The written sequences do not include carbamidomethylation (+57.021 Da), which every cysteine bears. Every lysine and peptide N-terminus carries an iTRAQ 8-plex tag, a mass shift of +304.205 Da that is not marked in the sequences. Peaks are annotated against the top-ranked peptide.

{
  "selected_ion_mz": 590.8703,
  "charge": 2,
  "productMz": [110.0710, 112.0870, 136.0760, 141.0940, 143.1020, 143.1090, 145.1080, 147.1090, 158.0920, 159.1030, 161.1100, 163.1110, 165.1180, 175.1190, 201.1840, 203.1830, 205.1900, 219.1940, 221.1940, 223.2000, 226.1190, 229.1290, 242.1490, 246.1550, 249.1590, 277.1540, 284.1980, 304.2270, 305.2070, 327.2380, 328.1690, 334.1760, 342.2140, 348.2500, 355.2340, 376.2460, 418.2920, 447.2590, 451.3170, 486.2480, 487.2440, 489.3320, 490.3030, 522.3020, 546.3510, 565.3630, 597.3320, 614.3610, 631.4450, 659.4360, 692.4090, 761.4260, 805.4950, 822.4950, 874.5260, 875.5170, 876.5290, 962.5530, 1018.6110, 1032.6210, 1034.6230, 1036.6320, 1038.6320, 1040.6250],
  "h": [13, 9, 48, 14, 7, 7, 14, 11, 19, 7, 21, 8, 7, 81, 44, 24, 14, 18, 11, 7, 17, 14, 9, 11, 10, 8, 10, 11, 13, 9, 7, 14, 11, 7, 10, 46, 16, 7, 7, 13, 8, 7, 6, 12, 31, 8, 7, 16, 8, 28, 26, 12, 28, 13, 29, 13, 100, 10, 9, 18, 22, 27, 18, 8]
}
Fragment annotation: y1 at 175.1190; y2 at 246.1550; y4 at 522.3020; y6 at 692.4090; y7 at 805.4950; b1 at 376.2460; b2 at 489.3320; b3 at 546.3510; b4 at 659.4360; b5 at 822.4950; y1-NH3 at 158.0920; y2-NH3 at 229.1290; y3-NH3 at 342.2140; a1 at 348.2500; a4 at 631.4450; int. LGL at 284.1980; int. GLY at 334.1760; int. LGLY at 447.2590; imm R-NH3 at 112.0870; imm Y at 136.0760
Plausible peptides:
1. ALGLYLAR (prob. 0.99)
Modifications: only the fixed ones
Molecular formula: C48[13C]7H93N14[15N]O13
Theoretical neutral mass: 1179.7282 Da
Precursor error: -1.9 ppm
Share of listed intensity explained: 39%
Cleavages seen: 7 of 7
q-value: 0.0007
From protein: Uncharacterized protein (PTTT1_LOCUS9437, A0A8J9SGI1)
Protein positions: 80-87
Protein's organism: Phaeodactylum tricornutum
Measured neutral mass: 1179.726 Da

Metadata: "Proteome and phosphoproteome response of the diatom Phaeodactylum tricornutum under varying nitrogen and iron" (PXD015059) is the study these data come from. The sample was sourced from Phaeodactylum tricornutum. Recorded for this sample: material: cells. Digest: trypsin. Recorded on LTQ Orbitrap Velos.